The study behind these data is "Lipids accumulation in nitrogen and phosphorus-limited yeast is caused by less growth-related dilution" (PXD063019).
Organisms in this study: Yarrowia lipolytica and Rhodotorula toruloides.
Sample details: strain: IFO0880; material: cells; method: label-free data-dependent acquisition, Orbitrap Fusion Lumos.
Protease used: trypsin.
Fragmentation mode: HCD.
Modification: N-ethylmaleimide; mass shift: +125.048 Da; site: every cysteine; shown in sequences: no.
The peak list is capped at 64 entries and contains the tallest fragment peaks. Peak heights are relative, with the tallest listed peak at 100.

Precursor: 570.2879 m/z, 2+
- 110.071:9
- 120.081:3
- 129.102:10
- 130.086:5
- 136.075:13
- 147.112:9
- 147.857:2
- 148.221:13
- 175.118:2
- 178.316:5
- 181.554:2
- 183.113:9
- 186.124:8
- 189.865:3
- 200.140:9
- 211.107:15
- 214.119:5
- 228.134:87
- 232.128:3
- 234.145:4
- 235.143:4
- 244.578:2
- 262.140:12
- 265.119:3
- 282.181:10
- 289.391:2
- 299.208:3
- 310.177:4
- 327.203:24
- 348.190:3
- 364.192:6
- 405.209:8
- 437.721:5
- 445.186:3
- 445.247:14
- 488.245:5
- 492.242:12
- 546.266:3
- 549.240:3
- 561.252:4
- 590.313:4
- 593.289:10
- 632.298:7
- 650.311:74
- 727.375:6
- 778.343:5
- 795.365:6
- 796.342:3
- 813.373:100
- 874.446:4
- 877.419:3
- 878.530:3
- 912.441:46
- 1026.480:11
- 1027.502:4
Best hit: LNVYGTSGNSK
ID confidence: 0.99
Monoisotopic mass: 1138.5619 Da; Precursor mass error: -0.5 ppm; Observed mass: 1138.561 Da; Cleavage: one end was not made by the enzyme
Ion assignments: 147.11 (y1); 234.15 (y2); 348.19 (y3); 405.21 (y4); 492.24 (y5); 593.29 (y6); 650.31 (y7); 813.37 (y8); 912.44 (y9); 1026.48 (y10); 228.13 (b2); 327.20 (b3); 129.10 (y1-H2O); 130.09 (y1-NH3); 632.30 (y7-H2O); 795.37 (y8-H2O); 796.34 (y8-NH3); 211.11 (b2-NH3); 310.18 (b3-NH3); 200.14 (a2); 299.21 (a3); 186.12 (internal NV-CO); 214.12 (internal NV); 136.08 (Imm-Y)